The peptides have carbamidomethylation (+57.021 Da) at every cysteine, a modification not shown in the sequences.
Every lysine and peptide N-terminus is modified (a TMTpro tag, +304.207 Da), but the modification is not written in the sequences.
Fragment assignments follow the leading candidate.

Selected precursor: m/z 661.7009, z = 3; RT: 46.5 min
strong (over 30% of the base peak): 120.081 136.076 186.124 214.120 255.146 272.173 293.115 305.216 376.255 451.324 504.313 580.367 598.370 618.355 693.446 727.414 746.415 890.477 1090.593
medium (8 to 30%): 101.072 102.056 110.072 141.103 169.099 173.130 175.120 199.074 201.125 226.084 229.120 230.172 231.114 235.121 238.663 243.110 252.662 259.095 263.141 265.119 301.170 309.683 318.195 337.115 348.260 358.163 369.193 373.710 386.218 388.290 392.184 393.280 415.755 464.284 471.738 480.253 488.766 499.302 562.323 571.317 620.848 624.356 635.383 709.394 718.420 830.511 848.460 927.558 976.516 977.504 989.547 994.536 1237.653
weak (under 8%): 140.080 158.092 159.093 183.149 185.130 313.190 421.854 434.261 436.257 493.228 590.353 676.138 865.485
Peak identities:
| m/z | ion |
|---|---|
| 504.31 | b2 |
| 120.08 | F immonium |
| 890.48 | y7 |
| 376.26 | b1 |
| 746.42 | b4 |
| 618.36 | b3 |
| 136.08 | Y immonium |
| 598.37 | y5 |
| 727.41 | y6 |
| 305.22 | whole tag |
| 255.15 | y2-NH3 |
| 272.17 | y2 |
| 1090.59 | y9 |
| 293.12 | YE internal |
| 101.07 | Q immonium |
| 989.55 | y8 |
| 386.22 | y3 |
| 201.13 | TV internal |
| 229.12 | EV internal |
| 976.52 | b6-H2O |
| 499.30 | y4 |
| 175.12 | y1 |
| 265.12 | YE-CO internal |
| 718.42 | a4 |
| 348.26 | a1 |
| 102.06 | E immonium |
| 994.54 | b6 |
| 369.19 | y3-NH3 |
| 1237.65 | y10 |
| 243.11 | QN internal |
| 392.18 | VYE internal |
| 173.13 | TV-CO internal |
| 263.14 | VY internal |
| 977.50 | b6-NH3 |
| 493.23 | TVYE internal |
| 158.09 | y1-NH3 |
Possible sequences:
1. AQNQFTVYEVLNPR [high]
Chemical formula: C83[13C]7H140N22[15N]2O26 | Monoisotopic mass: 1982.0546 Da | Error: +13.2 ppm | Bond coverage: 13 of 13 | Protein: Copine-9 (Cpne9, Q1RLL3) | Location: 248-261 | Taxon: Mus musculus | Precursor neutral mass: 1982.081 Da | Order not fixed by the main ion series: none

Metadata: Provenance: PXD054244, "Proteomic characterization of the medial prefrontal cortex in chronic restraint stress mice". The material is from Mus musculus. Recorded for this sample: material: medial prefrontal cortex. Proteins were digested with trypsin. Acquired on Orbitrap Fusion Lumos.